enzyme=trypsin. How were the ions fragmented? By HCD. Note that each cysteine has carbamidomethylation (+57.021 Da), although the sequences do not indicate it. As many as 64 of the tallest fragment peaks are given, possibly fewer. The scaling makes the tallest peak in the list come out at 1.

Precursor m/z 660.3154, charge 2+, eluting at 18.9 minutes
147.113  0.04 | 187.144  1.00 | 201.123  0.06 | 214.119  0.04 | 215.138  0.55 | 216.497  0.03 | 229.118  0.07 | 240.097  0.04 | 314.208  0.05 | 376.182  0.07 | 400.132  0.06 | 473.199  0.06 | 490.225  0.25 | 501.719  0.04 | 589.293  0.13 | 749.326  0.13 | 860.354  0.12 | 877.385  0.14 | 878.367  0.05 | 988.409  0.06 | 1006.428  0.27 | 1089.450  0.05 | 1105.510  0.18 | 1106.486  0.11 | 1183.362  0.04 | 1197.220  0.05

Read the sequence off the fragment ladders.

Since the precursor at m/z 660.3154 has charge 2+, its neutral mass is 1318.616 Da.

y-ion ladder, read starting at the C-terminus, from H2O plus a proton (19.018):
y1 147.113: +128.095 = K
y3 376.182: +229.069 = a mass that would fit D + N
y4 490.225: +114.043 = N
y5 589.293: +99.068 = V
y6 749.326: +160.033 = C(+57.02)
y7 877.385: +128.059 = Q
y8 1006.428: +129.043 = E
From the final y ion to the whole peptide (MH+): 313.20 = a stretch of undetermined residues

The b series goes from the N-terminus, and its starting value is a proton (1.007):
b2 215.138: +214.131 = a mass that would fit L/I + T
b3 314.208: +99.070 = V

From these steps alone: [214.131]VEQCVN[229.069]K.

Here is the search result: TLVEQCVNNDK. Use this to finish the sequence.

TL accounts for the 214.131 gap (calc. 214.132).
ND accounts for the 229.069 gap (calc. 229.070).
The peptide's calculated mass is 1318.619 Da.

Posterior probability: 99%
Annotated peaks:
| m/z | ion |
|---|---|
| 187.144 | a2 |
| 215.138 | b2 |
| 1006.428 | y8 |
| 490.225 | y4 |
| 877.385 | y7 |
| 589.293 | y5 |
| 749.326 | y6 |
| 860.354 | y7-17 |
| 376.182 | y3 |
| 229.118 | int(VE) |
| 473.199 | y4-17 |
| 988.409 | y8-18 |
| 201.123 | int(VE-28) |
| 314.208 | b3 |
| 147.113 | y1 |
| 214.119 | int(VN) |